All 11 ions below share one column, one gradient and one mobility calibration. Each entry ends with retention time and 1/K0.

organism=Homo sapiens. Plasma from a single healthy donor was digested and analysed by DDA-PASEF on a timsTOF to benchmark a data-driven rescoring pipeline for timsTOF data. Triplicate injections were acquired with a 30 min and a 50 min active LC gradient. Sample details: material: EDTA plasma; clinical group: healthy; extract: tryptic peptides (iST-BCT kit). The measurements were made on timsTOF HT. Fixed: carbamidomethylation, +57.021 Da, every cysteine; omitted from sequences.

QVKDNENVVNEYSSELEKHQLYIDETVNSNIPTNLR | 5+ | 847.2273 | 49.9 min | 1.030
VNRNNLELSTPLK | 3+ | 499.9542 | 36.0 min | 0.781
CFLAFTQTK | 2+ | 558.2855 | 46.5 min | 0.889
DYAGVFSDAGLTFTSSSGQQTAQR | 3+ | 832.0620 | 50.8 min | 1.026
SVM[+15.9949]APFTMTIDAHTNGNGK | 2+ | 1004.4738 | 45.9 min | 1.215
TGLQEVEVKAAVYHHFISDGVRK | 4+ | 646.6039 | 45.7 min | 0.906
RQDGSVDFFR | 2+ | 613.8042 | 34.1 min | 0.963
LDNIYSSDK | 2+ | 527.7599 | 18.6 min | 0.848
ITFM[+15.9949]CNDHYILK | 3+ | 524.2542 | 42.4 min | 0.780
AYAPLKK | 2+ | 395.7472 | 8.8 min | 0.768
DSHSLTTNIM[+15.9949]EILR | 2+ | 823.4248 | 49.8 min | 1.138